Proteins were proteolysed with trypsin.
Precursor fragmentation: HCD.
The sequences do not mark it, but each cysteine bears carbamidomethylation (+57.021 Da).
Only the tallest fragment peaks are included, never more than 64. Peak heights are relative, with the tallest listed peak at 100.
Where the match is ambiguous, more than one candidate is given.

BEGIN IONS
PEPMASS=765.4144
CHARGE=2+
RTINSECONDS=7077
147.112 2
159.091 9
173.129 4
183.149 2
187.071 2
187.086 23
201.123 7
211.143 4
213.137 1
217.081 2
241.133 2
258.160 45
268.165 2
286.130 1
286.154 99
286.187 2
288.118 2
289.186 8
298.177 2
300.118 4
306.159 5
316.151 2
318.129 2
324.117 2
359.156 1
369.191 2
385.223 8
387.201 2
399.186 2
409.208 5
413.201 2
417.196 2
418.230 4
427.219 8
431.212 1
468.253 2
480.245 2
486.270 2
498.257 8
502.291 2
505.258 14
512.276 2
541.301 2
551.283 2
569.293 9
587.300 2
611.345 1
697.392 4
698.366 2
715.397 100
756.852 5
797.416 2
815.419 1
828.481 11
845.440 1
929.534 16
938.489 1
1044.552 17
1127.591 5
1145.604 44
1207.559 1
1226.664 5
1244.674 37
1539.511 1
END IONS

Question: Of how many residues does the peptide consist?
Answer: 14 amino acid residues.

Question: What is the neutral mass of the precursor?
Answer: Mass (neutral) 1528.814 Da, computed as (m/z − 1.00728) × 2.

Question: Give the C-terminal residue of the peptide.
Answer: That is lysine (K).

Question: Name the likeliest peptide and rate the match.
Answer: VWVTDTIPLSEAAK
Match probability: 99%
Alternatives: none

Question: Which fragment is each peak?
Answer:
715.40	y7
286.15	b2
258.16	a2
1145.60	y11
1244.67	y12
1044.55	y10
929.53	y9
505.26	y5
828.48	y8
159.09	imm(W)
569.29	int. PLSEAA
427.22	int. DTIP
498.26	int. PLSEA
289.19	y3
385.22	b3
201.12	y2-NH3
1127.59	y11-H2O
1226.66	y12-H2O
300.12	int. TDT-H2O
211.14	int. IP
418.23	y4
697.39	y7-H2O
318.13	int. TDT
417.20	int. VTDT
183.15	int. IP-CO
298.18	int. PLS
486.27	b4
387.20	int. WVT
316.15	int. VTD
288.12	int. SEA
217.08	int. TD
468.25	b4-H2O
797.42	b7-H2O
369.19	int. WVT-H2O
698.37	y7-NH3
147.11	y1
431.21	int. TDTI
815.42	b7
359.16	int. SEAA

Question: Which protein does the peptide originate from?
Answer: Ribose-phosphate pyrophosphokinase (prs, A0A1Z3N6K3, Bdellovibrio bacteriovorus), residues 270 to 283.

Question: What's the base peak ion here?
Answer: Identity of m/z 715.397: y7 - the last 7 residues (PLSEAAK), charge 1+.

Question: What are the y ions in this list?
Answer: y1, y3, y4, y5, y7, y8, y9, y10, y11 and y12.

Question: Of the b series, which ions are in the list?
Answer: b2, b3, b4 and b7.